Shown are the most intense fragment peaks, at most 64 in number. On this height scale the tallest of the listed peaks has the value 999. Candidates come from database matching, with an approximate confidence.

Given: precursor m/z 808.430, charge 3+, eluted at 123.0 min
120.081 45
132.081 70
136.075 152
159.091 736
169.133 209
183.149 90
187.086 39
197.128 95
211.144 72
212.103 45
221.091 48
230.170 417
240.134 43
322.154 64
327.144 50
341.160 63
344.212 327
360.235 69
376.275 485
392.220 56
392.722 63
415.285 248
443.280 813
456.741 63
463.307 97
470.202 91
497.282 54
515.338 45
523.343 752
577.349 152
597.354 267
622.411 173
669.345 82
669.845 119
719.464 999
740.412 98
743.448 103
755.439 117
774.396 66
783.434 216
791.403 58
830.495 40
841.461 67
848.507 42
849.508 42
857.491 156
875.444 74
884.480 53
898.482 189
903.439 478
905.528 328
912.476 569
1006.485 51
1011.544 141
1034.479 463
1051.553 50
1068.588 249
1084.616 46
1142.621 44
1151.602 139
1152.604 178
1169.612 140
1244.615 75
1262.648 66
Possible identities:
1) [TMT6plex]-NVPGWEVGTWYGEPVFK[TMT6plex] - very high
Molecular formula: C111[13C]8H169N23[15N]2O29 | Observed mass: 2422.268 Da
Peak assignments: 120.081 -> immonium F | 136.075 -> immonium Y | 159.091 -> immonium W | 169.133 -> internal-VP-CO | 197.128 -> internal-VP | 221.091 -> internal-YG | 230.170 -> cleaved tag | 341.160 -> internal-PGW | 344.212 -> b1+ | 360.235 -> y4++ | 376.275 -> y1+ | 415.285 -> a2+ | 443.280 -> b2+ | 470.202 -> internal-PGWE | 523.343 -> y2+ | 597.354 -> b4+ | 622.411 -> y3+ | 669.845 -> y9-NH3++ | 719.464 -> y4+ | 755.439 -> a5+ | 783.434 -> b5+ | 830.495 -> y5-H2O+ | 848.507 -> y5+ | 849.508 -> y5+ iso1 | 884.480 -> a6+ | 905.528 -> y6+ | 912.476 -> b6+ | 1011.544 -> b7+ | 1151.602 -> b9-H2O+ | 1152.604 -> b9-H2O+ iso1 | 1169.612 -> b9+

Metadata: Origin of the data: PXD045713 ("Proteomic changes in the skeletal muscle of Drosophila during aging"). Sample from Drosophila melanogaster. The sample: run type: fraction series; strain: w1118; material: thorax (skeletal muscle), male; mixed conditions: age 1 week and 8 weeks; fraction: 1. Protease used: trypsin. Instrument: Orbitrap Fusion (fragmentation by HCD).